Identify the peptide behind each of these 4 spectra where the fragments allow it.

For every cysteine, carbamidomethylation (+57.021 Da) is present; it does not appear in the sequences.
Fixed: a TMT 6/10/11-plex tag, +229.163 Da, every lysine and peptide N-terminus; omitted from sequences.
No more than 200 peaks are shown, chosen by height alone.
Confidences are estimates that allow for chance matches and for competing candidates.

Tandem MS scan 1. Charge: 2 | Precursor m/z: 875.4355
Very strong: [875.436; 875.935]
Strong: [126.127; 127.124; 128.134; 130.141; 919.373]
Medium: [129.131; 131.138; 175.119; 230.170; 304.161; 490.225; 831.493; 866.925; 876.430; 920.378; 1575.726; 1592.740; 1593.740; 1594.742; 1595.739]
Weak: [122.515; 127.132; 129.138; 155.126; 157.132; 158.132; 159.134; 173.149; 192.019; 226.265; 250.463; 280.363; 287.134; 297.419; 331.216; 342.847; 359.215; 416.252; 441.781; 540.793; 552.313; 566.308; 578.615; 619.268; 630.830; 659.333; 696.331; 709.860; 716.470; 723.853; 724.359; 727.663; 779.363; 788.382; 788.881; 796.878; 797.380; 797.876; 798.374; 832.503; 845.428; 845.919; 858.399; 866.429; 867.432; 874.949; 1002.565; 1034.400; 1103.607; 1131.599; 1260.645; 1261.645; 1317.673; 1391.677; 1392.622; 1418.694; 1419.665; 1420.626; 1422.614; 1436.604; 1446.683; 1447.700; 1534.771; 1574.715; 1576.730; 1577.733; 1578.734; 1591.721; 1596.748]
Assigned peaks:
y1: 175.119
y2: 304.161
y4: 490.225
y5: 619.268
y8: 919.373
y9: 1034.400
y10: 1391.677
y10++: 696.331
b1: 359.215
b2: 716.470
b3: 831.493
b5: 1002.565
b6: 1131.599
b6++: 566.308
b7: 1260.645
b7++: 630.830
b8: 1317.673
b8++: 659.333
b9: 1446.683
b9++: 723.853
b10: 1575.726
b10++: 788.382
y2-NH3: 287.134
b10-H2O++: 779.363
a1: 331.216
a6: 1103.607
precursor-H2O++: 866.429
precursor-NH3++: 866.925
precursor++: 875.436
tag ion: 230.170
reporter: 126.127
reporter: 127.124
reporter: 127.132
reporter: 128.134
reporter: 129.131
reporter: 129.138
reporter: 130.141
reporter: 131.138
b9++ iso1: 724.359
b10++ iso1: 788.881
b3 iso1: 832.503
precursor-NH3++ iso1: 867.432
precursor++ iso1: 875.935
precursor++ iso2: 876.430
y8 iso1: 920.378
b7 iso1: 1261.645
b10 iso1: 1576.730
b10 iso2: 1577.733
b10 iso3: 1578.734
Proposed peptides:
* EKN[Deamidated]GNEEGEER (confidence 99%)
Calculated mass: 1748.8583 Da
Matched intensity: 76%

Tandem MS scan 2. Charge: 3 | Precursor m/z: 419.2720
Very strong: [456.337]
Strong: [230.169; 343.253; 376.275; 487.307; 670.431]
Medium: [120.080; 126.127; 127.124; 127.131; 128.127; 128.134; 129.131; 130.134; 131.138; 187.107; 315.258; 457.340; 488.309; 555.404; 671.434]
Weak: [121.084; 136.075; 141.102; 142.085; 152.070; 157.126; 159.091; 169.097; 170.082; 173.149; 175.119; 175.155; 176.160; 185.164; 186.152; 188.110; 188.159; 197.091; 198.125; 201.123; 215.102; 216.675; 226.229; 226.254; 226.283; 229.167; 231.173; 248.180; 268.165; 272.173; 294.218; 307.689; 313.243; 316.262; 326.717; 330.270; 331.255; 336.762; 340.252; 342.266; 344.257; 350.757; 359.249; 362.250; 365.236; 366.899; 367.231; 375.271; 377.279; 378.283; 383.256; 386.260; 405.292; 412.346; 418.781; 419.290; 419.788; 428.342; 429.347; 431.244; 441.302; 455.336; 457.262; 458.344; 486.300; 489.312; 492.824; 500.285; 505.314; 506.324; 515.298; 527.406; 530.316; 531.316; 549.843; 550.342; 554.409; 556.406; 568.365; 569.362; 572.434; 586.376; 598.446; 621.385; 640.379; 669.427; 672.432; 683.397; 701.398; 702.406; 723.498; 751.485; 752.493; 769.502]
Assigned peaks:
y1: 376.275
y2: 487.307
y3: 586.376
y4: 701.398
b1: 343.253
b2: 456.337
b3: 555.404
b4: 670.431
b5: 769.502
y1-NH3: 359.249
y3-H2O: 568.365
y4-H2O: 683.397
b5-H2O: 751.485
a1: 315.258
a2: 428.342
a3: 527.406
int VD-CO: 187.107
int VD: 215.102
tag ion: 230.169
reporter: 126.127
reporter: 127.124
reporter: 127.131
reporter: 128.127
reporter: 128.134
reporter: 129.131
reporter: 130.134
reporter: 131.138
int VD-CO iso1: 188.110
tag ion iso1: 231.173
a1 iso1: 316.262
b1 iso1: 344.257
y1 iso1: 377.279
y1 iso2: 378.283
a2 iso1: 429.347
b2 iso1: 457.340
b2 iso2: 458.344
y2 iso1: 488.309
y2 iso2: 489.312
b3 iso1: 556.406
b4 iso1: 671.434
b4 iso2: 672.432
y4 iso1: 702.406
b5-H2O iso1: 752.493
Proposed peptides:
* ILVDVE[Dehydrated]K (confidence 90%)
Calculated mass: 1254.7953 Da
Matched intensity: 80%
Protein match: Glycogen phosphorylase, brain form (PYGB, P11216)

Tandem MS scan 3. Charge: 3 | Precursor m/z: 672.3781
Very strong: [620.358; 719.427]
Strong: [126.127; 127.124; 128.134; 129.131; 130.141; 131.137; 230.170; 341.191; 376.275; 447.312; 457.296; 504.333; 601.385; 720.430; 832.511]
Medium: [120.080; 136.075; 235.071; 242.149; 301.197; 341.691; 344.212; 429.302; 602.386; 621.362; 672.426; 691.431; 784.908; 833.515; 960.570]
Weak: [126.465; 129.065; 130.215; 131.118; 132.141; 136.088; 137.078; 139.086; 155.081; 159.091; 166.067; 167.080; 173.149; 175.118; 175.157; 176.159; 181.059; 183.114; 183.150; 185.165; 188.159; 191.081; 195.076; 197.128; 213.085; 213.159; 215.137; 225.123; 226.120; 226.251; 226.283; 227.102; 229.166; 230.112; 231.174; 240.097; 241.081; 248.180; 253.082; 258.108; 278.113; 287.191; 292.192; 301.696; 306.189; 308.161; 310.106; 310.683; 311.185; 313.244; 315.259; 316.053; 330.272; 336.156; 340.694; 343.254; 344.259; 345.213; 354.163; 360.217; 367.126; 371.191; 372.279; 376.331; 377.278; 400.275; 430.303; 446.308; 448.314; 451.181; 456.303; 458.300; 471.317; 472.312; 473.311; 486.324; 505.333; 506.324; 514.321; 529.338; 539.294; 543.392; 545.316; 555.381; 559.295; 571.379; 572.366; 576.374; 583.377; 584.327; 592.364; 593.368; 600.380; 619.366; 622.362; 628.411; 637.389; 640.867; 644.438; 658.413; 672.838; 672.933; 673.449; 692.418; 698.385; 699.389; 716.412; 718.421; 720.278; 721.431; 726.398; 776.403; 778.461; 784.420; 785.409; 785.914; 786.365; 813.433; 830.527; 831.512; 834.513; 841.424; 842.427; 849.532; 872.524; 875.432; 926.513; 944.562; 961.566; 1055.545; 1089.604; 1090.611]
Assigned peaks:
y1: 376.275
y2: 447.312
y3: 504.333
y4: 601.385
y4++: 301.197
y6: 813.433
y7: 926.513
y8: 1055.545
y11++: 698.385
b1: 344.212
b2: 457.296
b3: 620.358
b4: 719.427
b5: 832.511
b6: 960.570
b7: 1089.604
y3-H2O: 486.324
y4-H2O: 583.377
y5-NH3++: 341.191
a2: 429.302
a3: 592.364
a4: 691.431
int GA: 129.065
int PG: 155.081
int N[Ammonia-loss]P-CO: 167.080
int VL-CO: 185.165
int N[Ammonia-loss]P: 195.076
int VL: 213.159
int PGA: 226.120
int QE-CO: 230.112
int QE-H2O: 240.097
int LQ: 242.149
int QE: 258.108
int DN[Ammonia-loss]PG: 367.126
int LQE: 371.191
immonium Y: 136.075
tag ion: 230.170
reporter: 126.127
reporter: 127.124
reporter: 128.134
reporter: 129.131
reporter: 130.141
reporter: 131.137
reporter iso1: 132.141
immonium Y iso1: 137.078
tag ion iso1: 231.174
y4++ iso1: 301.696
y5-NH3++ iso1: 341.691
b1 iso1: 345.213
y1 iso1: 377.278
a2 iso1: 430.303
y2 iso1: 448.314
b2 iso1: 458.300
y3 iso1: 505.333
a3 iso1: 593.368
y4 iso1: 602.386
b3 iso1: 621.362
b3 iso2: 622.362
b4 iso1: 720.430
b4 iso2: 721.431
b5 iso1: 833.515
b5 iso2: 834.513
b6 iso1: 961.566
b7 iso1: 1090.611
Proposed peptides:
* NIYVLQELDN[Ammonia-loss]PGAK (confidence 70%)

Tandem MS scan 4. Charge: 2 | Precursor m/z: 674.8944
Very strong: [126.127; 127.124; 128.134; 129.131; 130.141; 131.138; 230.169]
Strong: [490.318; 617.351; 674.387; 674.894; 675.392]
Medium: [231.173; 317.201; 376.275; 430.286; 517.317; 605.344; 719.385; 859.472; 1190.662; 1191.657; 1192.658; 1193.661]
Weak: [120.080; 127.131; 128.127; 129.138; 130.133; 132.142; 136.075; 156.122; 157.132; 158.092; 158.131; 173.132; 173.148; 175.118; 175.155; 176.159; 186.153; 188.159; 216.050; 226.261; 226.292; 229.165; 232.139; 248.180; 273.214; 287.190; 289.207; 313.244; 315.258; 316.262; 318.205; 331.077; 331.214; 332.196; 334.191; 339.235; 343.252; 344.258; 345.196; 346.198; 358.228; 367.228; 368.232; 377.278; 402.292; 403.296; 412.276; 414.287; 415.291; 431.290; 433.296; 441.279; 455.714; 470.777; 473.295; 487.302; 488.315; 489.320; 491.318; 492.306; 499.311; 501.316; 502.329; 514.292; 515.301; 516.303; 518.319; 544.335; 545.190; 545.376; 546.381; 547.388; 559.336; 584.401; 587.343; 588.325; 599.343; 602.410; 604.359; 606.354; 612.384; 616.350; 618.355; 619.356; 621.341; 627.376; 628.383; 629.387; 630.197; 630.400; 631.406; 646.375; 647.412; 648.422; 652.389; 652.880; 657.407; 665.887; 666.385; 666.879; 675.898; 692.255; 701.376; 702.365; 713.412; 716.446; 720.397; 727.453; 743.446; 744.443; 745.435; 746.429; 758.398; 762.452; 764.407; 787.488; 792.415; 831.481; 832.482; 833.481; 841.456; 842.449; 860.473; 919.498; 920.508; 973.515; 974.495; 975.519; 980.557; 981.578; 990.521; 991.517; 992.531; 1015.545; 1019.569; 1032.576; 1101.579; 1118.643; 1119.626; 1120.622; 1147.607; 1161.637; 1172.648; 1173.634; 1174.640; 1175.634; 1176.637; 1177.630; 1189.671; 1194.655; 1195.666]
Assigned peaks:
y1: 376.275
y2: 490.318
y3: 605.344
y4: 719.385
y6: 919.498
y7: 1032.576
b1: 317.201
b2: 430.286
b3: 517.317
b4: 630.400
b5: 744.443
b6: 859.472
b7: 973.515
y2-NH3: 473.295
y4-H2O: 701.376
y4-NH3: 702.365
b2-H2O: 412.276
b3-H2O: 499.311
b4-H2O: 612.384
b6-H2O: 841.456
b6-NH3: 842.449
a1: 289.207
a2: 402.292
a3: 489.320
a4: 602.410
a5: 716.446
a6: 831.481
precursor-H2O++: 665.887
precursor-NH3++: 666.385
precursor++: 674.894
tag ion: 230.169
reporter: 126.127
reporter: 127.124
reporter: 127.131
reporter: 128.127
reporter: 128.134
reporter: 129.131
reporter: 129.138
reporter: 130.133
reporter: 130.141
reporter: 131.138
reporter iso1: 132.142
tag ion iso1: 231.173
b1 iso1: 318.205
y1 iso1: 377.278
a2 iso1: 403.296
b2 iso1: 431.290
y2 iso1: 491.318
b3 iso1: 518.319
b4 iso1: 631.406
precursor++ iso1: 675.392
precursor++ iso2: 675.898
b6 iso1: 860.473
y6 iso1: 920.508
Proposed peptides:
* SLSLNN[Deamidated]NK (confidence 99%)
Calculated mass: 1347.7764 Da
Matched intensity: 70%
Protein match: Leucine-rich repeat-containing protein 57 (LRRC57, Q8N9N7)

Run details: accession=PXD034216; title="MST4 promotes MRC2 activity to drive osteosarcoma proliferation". The material is from Homo sapiens. Digestion: trypsin. MS2 spectra: HCD, acquired on Orbitrap Fusion.